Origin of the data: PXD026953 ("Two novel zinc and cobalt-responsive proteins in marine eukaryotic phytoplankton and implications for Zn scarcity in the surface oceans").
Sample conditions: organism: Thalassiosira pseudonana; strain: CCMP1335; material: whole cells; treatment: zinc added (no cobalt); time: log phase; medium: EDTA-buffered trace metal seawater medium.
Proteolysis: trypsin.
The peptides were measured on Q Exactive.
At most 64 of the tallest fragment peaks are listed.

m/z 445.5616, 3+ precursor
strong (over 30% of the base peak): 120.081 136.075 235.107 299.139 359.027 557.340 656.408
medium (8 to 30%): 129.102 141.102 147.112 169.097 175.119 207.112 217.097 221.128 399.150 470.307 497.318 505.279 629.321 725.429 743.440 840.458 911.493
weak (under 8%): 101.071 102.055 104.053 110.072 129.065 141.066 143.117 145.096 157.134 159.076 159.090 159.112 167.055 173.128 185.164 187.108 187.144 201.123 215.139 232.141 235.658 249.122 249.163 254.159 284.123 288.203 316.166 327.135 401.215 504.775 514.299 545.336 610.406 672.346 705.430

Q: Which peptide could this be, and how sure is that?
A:
1. YYPADDIPRPK (confidence 99%)

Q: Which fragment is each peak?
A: 147.112 = y1, 497.318 = y4, 249.163 = y4^2, 610.406 = y5, 725.429 = y6, 840.458 = y7, 911.493 = y8, 504.775 = y9^2, 327.135 = b2, 129.102 = y1-H2O, 299.139 = a2, 284.123 = int. PAD, 399.150 = int. PADD, 136.075 = Y immonium

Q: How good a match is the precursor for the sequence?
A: m/z calculated: 445.5628. Resulting error: -2.8 ppm.

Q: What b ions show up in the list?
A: b2.

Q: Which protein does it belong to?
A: 60S ribosomal protein L6 (RL6, B8CBR7, Thalassiosira pseudonana), residues 9 to 19.